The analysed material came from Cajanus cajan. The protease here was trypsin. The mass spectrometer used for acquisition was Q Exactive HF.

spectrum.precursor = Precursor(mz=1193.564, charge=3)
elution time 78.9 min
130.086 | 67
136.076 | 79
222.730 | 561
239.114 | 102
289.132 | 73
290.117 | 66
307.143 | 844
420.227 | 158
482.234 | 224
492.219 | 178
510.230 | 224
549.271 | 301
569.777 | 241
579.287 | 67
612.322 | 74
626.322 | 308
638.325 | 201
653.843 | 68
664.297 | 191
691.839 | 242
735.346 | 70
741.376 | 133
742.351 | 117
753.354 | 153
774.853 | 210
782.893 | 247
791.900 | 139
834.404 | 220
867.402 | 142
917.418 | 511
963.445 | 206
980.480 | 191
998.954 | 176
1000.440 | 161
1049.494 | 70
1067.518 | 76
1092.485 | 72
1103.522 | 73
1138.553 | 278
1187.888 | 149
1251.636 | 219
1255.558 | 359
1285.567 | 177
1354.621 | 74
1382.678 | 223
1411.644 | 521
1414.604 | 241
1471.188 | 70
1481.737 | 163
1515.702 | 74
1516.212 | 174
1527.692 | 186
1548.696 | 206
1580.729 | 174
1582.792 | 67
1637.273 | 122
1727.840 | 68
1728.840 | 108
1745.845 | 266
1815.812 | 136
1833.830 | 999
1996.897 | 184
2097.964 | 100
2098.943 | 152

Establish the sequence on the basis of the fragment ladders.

Precursor m/z 1193.564, charge 3+, neutral mass 3577.670 Da.

The y series goes from the C-terminus, and its starting value is water plus a proton (19.018):
y2 307.143: +288.125 = a gap that could be C(+57.02) + K
y3 420.227: +113.084 = L/I
y4 549.271: +129.044 = E
y5 664.297: +115.026 = D
y7 834.404: +170.107 = a gap that could be A + V, or G + L/I
y8 963.445: +129.041 = E
y9 1092.485: +129.040 = E
y10 1255.558: +163.073 = Y
y11 1354.621: +99.063 = V
y12 1411.644: +57.023 = G
y13 1548.696: +137.052 = H
y ion 1833.830: +285.134 = a gap that could be E + R, or V + W
y ion 1996.897: +163.067 = Y
y ion 2097.964: +101.067 = T
Subtracting the last y ion from MH+: 1480.71 = a gap that this step does not resolve

In the b series, reading runs from the N-terminus and begins at a proton (1.007):
b ion 510.230: +509.223 = a gap that this step does not resolve
b ion 638.325: +128.095 = K
b ion 753.354: +115.029 = D
b ion 867.402: +114.048 = N
b ion 980.480: +113.078 = L/I
b ion 1067.518: +87.038 = S
b ion 1138.553: +71.035 = A
b ion 1251.636: +113.083 = L/I
b ion 1382.678: +131.042 = M
b ion 1481.737: +99.059 = V
b ion 1582.792: +101.055 = T
b ion 1745.845: +163.053 = Y

So far the sequence reads [509.223 Da]KDNLSALMVTY[285.134 Da]HGVYEE[170.107 Da]DEL[288.125 Da], with masses in place of the unread parts. L is written for L/I.

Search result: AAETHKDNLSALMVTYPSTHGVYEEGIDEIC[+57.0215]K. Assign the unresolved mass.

Gap 509.223 -> AAETH (509.223)
Gap 285.134 -> PST (285.132)
Gap 170.107 -> GI (170.106)
Gap 288.125 -> C[+57.0215]K (288.126)
Whole peptide: calculated 3577.670 Da, measured 3577.670.

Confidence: 99%
Explained peaks:
* 1833.83 = y16
* 307.14 = y2
* 1411.64 = y12
* 917.42 = y16++
* 1255.56 = y10
* 626.32 = b12++
* 549.27 = y4
* 1138.55 = b11
* 1745.85 = b16
* 782.89 = b15-H2O++
* 691.84 = b13++
* 569.78 = b11++
* 510.23 = b5
* 482.23 = y8++
* 1382.68 = b13
* 834.40 = y7
* 1251.64 = b12
* 774.85 = y13++
* 1548.70 = y13
* 963.45 = y8
* 638.33 = b6
* 980.48 = b9
* 664.30 = y5
* 1996.90 = y17
* 492.22 = b5-H2O
* 998.95 = y17++
* 1516.21 = b28++ M+1
* 1481.74 = b14
* 420.23 = y3
* 753.35 = b7
* 1187.89 = p-NH3+++
* 867.40 = b8
* 791.90 = b15++
* 1815.81 = y16-H2O
* 741.38 = b14++
* 1728.84 = b16-NH3
* 239.11 = internal TH
* 2097.96 = y18
* 136.08 = Imm-Y
* 1067.52 = b10
* 1354.62 = y11
* 1515.70 = b28++
* 289.13 = y2-H2O
* 1092.49 = y9
* 735.35 = b7-H2O
* 1471.19 = y26++
* 1727.84 = b16-H2O
* 1582.79 = b15
* 130.09 = y1-NH3
* 579.29 = internal PSTHGV
* 290.12 = y2-NH3